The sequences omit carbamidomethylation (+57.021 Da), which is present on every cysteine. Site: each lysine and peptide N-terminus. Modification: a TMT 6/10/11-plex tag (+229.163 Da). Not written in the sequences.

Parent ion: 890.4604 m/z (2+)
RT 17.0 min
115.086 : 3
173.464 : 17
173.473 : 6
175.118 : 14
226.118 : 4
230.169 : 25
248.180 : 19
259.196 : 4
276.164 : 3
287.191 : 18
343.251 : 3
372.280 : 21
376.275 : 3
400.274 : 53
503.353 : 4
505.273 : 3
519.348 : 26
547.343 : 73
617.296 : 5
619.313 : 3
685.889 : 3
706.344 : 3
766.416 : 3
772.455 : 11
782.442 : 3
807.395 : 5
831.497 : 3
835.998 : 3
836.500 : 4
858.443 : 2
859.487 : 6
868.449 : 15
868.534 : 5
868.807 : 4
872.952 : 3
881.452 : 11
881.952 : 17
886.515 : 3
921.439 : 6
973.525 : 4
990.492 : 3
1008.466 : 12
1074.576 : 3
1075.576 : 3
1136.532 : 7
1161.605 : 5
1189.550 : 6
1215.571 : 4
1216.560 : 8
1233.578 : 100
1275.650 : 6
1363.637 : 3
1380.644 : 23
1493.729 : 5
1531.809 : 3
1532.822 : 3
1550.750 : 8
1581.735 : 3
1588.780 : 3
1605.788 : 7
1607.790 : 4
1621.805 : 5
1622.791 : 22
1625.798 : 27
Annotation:
175.12	y1+
226.12	int(PQ)
230.17	intact tag
259.20	a1+
276.16	y2+
287.19	b1+
372.28	a2+
400.27	b2+
505.27	y4+
519.35	a3+
547.34	b3+
617.30	y11++
619.31	y5+
706.34	y6+
772.46	b5+
807.40	y7+
859.49	b6+
881.45	precursor-H2O++
881.95	precursor-NH3++
921.44	y8+
973.53	b7+
1008.47	y9+
1074.58	b8+
1075.58	b8+ isotope
1136.53	y10+
1161.61	b9+
1215.57	y11-H2O+
1216.56	y11-NH3+
1233.58	y11+
1275.65	b10+
1380.64	y12+
1493.73	y13+
1588.78	b13-NH3+
1605.79	b13+
ID: GLFPQSNTSNQTTR (prob. 0.99)
Modified residues: only the fixed ones
Elemental formula: C72[13C]4H123N22[15N]O26
Calculated mass: 1778.9114 Da
Explained intensity: 72%
Backbone bonds with an ion: 12 of 13
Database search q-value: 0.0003
Taxon: Chaetomium thermophilum
Observed mass: 1778.906 Da
Order not shown by the fragments: Q11-T12

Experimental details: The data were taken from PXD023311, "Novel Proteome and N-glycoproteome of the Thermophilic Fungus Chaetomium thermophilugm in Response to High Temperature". Taxonomy: Thermochaetoides thermophila. Sample conditions: strain: CGMCC 3.17990; material: mycelium; medium: CCM medium; time: 3 days growth; temperature: 30, 50 and 55 °C mixed in one TMT set; fraction: 8. The sample was digested using trypsin. Measured on Q Exactive Plus (HCD).